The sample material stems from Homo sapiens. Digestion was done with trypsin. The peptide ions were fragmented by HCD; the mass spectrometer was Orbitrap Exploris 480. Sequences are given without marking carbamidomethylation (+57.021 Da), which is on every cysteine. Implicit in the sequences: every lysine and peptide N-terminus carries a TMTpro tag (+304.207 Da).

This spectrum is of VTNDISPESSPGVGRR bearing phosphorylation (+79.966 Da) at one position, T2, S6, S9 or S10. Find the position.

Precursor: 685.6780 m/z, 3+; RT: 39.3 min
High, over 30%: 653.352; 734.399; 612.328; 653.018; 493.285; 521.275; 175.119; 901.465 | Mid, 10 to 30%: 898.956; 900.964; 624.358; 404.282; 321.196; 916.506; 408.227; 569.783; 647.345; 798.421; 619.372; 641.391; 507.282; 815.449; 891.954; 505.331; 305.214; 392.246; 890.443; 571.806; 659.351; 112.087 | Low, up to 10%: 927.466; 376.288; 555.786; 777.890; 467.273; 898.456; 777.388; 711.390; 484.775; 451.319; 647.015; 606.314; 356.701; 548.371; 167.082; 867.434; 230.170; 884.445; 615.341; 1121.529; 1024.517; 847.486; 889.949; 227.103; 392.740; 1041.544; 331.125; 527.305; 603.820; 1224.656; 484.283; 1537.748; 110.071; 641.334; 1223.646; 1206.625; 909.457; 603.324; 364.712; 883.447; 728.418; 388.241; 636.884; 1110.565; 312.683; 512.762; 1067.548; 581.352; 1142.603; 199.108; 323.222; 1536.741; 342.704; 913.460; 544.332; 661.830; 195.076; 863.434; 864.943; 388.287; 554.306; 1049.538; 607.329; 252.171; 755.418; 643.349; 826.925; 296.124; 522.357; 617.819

The peptide is VTNDIS[+79.9663]PESSPGVGRR; the site is S6. Localization to S6 is in line with y8++ at 408.227, y10++ at 521.275 and y8+ at 815.449; localization to S9 is not. Compatible with b2+ at 505.331, b3+ at 619.372 and b4+ at 734.399: S6. Not compatible: T2. Ion evidence (y8++ at 408.227, y10++ at 521.275 and y8+ at 815.449) fits S6, not S10.

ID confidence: high
Fragment annotation:
175.119 → y1+
388.241 → y3+
544.332 → y5+
641.391 → y6+
321.196 → y6++
728.418 → y7+
364.712 → y7++
815.449 → y8+
408.227 → y8++
1041.544 → y10+
521.275 → y10++
404.282 → b1+
505.331 → b2+
619.372 → b3+
734.399 → b4+
847.486 → b5+
527.305 → y5-NH3+
624.358 → y6-NH3+
312.683 → y6-NH3++
711.390 → y7-NH3+
798.421 → y8-NH3+
927.466 → y9-NH3+
1024.517 → y10-NH3+
512.762 → y10-NH3++
1110.565 → y11-H3PO4+
555.786 → y11-H3PO4++
1223.646 → y12-H3PO4+
612.328 → y12-H3PO4++
777.388 → y15-H3PO4++
916.506 → b6-H3PO4+
1142.603 → b8-H3PO4+
376.288 → a1+
653.018 → prec-H3PO4+++
199.108 → int. PE-CO
227.103 → int. PE
331.125 → int. TND
467.273 → int. PGVGR
112.087 → immonium R-NH3
305.214 → tag ion
653.352 → prec-H3PO4+++ isotope
777.890 → y15-H3PO4++ isotope
1224.656 → y12-H3PO4+ isotope